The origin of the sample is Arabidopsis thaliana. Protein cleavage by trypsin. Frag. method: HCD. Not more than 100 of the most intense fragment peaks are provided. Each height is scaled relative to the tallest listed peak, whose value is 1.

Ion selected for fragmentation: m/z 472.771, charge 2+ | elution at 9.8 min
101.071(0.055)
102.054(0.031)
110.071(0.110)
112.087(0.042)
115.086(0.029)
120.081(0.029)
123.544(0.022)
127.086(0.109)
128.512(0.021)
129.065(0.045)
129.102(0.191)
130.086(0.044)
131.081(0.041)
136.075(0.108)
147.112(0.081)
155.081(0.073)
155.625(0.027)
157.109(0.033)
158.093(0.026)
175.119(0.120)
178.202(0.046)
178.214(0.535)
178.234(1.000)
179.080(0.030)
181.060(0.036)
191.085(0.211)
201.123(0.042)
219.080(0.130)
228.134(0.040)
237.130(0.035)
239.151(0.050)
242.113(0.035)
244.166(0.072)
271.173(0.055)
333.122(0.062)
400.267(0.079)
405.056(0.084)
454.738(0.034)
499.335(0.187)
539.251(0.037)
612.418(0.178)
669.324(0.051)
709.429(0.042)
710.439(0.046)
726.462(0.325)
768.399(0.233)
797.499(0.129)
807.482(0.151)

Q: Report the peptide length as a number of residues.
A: 8 residues in total.

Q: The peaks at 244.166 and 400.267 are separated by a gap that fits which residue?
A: Delta = 156.101; match: arginine (R) (residue mass 156.101).

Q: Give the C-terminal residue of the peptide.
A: K = lysine.

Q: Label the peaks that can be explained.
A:
147.11 → y1
244.17 → y2
400.27 → y3
499.34 → y4
612.42 → y5
726.46 → y6
797.50 → y7
219.08 → b2
333.12 → b3
129.10 → y1-H2O
130.09 → y1-NH3
709.43 → y6-NH3
155.08 → b2-CH4SO
191.09 → a2
112.09 → imm R-NH3

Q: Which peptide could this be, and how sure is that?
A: M[Oxidation]ANIVRPK - 99%